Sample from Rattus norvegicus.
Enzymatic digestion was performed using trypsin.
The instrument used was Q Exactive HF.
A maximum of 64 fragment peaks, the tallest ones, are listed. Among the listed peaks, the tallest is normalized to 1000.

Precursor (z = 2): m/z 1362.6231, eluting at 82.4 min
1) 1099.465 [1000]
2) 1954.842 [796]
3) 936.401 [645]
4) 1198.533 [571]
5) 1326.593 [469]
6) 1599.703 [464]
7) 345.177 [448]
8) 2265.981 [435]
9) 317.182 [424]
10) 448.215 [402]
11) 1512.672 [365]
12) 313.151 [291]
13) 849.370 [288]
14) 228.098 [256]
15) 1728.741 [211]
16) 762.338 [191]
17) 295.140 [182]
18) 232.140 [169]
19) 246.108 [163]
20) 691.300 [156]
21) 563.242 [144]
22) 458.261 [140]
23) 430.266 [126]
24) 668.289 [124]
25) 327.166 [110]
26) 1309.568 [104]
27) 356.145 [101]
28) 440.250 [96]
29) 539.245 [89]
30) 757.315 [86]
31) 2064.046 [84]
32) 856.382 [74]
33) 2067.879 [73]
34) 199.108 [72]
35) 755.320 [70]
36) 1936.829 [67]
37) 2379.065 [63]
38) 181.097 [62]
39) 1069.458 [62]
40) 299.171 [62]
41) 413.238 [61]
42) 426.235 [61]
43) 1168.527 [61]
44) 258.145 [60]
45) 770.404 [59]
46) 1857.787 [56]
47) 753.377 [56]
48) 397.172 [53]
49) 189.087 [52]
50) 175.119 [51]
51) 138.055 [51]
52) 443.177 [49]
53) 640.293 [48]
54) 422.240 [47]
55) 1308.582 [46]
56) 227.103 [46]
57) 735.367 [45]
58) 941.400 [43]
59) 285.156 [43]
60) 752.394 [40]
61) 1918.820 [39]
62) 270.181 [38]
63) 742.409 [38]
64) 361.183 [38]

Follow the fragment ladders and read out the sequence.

Taking the precursor at m/z 1362.6231 with its charge of 2+, we get a neutral mass of 2723.232 Da.

y ladder as read from the C-terminus, with water plus a proton (19.018) as the base:
y1 175.119: +156.101 = R
y2 232.140: +57.021 = G
y3 361.183: +129.043 = E
y4 448.215: +87.032 = S
y5 563.242: +115.027 = D
y6 691.300: +128.058 = Q
y7 762.338: +71.038 = A
y8 849.370: +87.032 = S
y9 936.401: +87.031 = S
y10 1099.465: +163.064 = Y
y11 1198.533: +99.068 = V
y12 1326.593: +128.060 = Q
y13 1512.672: +186.079 = W
y14 1599.703: +87.031 = S
y15 1728.741: +129.038 = E
y16 1857.787: +129.046 = E
y17 1954.842: +97.055 = P
Remaining mass between the last y ion and MH+: 769.40 = a gap (residues unknown)

b fragments, read from the N-terminus, starting with one proton (1.007):
b2 189.087: +188.080 = tentatively G + M, or S + T, order unknown
b3 246.108: +57.021 = G
b4 345.177: +99.069 = V
b5 458.261: +113.084 = L/I
b ion 770.404: +312.143 = a gap (residues unknown)

The steps fix [gap 188.080]GVL[gap 312.143]PEESWQVYSSAQDSEGR, where a mass stands for residues that they leave open. L is written for L/I.

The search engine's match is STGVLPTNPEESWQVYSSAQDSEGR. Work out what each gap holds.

ST weighs 188.080, for the gap of 188.080.
PTN weighs 312.143, for the gap of 312.143.
Whole peptide: calculated 2723.231 Da, measured 2723.232.

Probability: 0.99
Interpreted peaks: y10 at 1099.465, y17 at 1954.842, y9 at 936.401, y11 at 1198.533, y12 at 1326.593, y14 at 1599.703, b4 at 345.177, a4 at 317.182, y4 at 448.215, y13 at 1512.672, internal PTN at 313.151, y8 at 849.370, b3-H2O at 228.098, y15 at 1728.741, y7 at 762.338, internal PTN-H2O at 295.140, y2 at 232.140, b3 at 246.108, y6 at 691.300, y5 at 563.242, b5 at 458.261, a5 at 430.266, internal PTNPEE at 668.289, b4-H2O at 327.166, y12-NH3 at 1309.568, internal PEE at 356.145, b5-H2O at 440.250, internal PTNPE at 539.245, internal PEESWQ at 757.315, internal PT at 199.108, y17-H2O at 1936.829, internal PT-H2O at 181.097, internal LPTN at 426.235, internal TGV at 258.145, b8 at 770.404, y16 at 1857.787, b8-NH3 at 753.377, b2 at 189.087, y1 at 175.119, internal PEES at 443.177, y12-H2O at 1308.582, internal PE at 227.103, b8-H2O at 752.394, internal GVL at 270.181, a8 at 742.409, y3 at 361.183